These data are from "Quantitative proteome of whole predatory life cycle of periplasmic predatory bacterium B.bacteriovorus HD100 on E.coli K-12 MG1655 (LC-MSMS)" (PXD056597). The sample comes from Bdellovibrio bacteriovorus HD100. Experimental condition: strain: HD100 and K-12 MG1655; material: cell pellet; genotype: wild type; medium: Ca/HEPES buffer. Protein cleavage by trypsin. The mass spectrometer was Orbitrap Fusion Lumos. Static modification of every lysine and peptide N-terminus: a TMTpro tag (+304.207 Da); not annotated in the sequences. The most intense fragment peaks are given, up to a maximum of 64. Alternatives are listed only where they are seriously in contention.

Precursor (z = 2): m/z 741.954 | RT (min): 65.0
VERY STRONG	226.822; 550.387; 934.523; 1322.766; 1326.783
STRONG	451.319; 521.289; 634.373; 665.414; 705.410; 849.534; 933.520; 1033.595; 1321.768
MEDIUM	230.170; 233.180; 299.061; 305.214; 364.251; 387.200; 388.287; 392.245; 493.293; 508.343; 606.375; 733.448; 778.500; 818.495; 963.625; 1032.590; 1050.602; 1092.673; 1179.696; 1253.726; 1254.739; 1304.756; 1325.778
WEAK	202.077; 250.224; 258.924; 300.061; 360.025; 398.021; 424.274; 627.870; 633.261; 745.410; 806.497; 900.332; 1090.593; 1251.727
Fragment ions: 305.21 is intact tag, 364.25 is a1+, 392.25 is b1+, 451.32 is y1+, 493.29 is a2+, 521.29 is b2+, 550.39 is y2+, 606.38 is a3+, 634.37 is b3+, 665.41 is y3+, 705.41 is b4+, 733.45 is p-NH3++, 778.50 is y4+, 818.50 is b5+, 849.53 is y5+, 933.52 is b6+, 1032.59 is b7+, 1033.60 is b7+ M+1
Proposed peptide: SEIALDVK (confident)
Mods: only the fixed ones; Calculated mass: 1481.8950 Da; Explained intensity: 47%; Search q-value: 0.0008; Protein: Phenylalanine--tRNA ligase beta subunit (pheT, Q6MMJ1); Residues: 206-213; Residues whose order the peaks leave open: none